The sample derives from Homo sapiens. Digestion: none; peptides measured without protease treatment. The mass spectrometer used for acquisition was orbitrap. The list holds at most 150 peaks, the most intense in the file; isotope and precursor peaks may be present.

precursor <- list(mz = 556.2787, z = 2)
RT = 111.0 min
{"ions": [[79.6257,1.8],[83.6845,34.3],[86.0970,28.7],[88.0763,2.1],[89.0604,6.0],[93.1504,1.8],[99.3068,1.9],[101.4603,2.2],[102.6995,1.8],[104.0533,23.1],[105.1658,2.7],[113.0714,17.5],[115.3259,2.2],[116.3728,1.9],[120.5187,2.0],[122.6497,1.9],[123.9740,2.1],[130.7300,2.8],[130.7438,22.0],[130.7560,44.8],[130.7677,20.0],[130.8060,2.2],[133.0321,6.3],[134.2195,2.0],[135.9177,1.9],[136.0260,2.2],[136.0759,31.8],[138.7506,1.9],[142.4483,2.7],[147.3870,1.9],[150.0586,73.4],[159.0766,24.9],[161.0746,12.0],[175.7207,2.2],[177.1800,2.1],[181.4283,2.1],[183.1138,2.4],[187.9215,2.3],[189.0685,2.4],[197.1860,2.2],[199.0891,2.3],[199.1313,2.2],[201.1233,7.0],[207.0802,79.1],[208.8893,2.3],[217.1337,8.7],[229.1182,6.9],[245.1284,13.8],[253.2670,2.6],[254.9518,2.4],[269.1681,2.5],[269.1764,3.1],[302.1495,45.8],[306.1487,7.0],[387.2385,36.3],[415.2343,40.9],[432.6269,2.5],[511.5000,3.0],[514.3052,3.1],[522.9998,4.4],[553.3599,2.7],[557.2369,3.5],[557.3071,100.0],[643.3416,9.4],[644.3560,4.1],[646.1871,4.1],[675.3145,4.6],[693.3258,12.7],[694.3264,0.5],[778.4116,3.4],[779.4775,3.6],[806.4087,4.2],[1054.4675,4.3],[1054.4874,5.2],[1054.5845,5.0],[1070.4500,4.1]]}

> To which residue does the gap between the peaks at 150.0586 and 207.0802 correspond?
The gap comes to 57.0216. The residue that fits is glycine (G), residue mass 57.0215.

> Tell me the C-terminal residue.
Methionine, M.

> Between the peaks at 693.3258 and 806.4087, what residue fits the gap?
Delta = 113.0829; match: leucine or isoleucine (L/I) (residue mass 113.0841).

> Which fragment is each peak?
207.0802 = y2+, 150.0586 = y1+, 302.1495 = internal-PFG, 415.2343 = internal-PFGI, 136.0759 = immonium Y, 86.0970 = immonium L/I, 104.0533 = immonium M, 693.3258 = b6+, 306.1487 = y3+, 201.1233 = a2+, 229.1182 = b2+, 675.3145 = b6-H2O+, 806.4087 = b7+, 778.4116 = a7+, 514.3052 = internal-PFGIV, 189.0685 = y2-H2O+, 694.3264 = b6+ isotope

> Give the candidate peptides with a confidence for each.
EVYPFGIVGM
Estimated confidence: 95%

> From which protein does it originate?
Cold shock domain-containing protein E1 (CSDE1, O75534), residues 630 to 639.

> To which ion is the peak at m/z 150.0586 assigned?
The identity of the m/z 150.0586 peak is y1+: the last residue (M), charge 1+.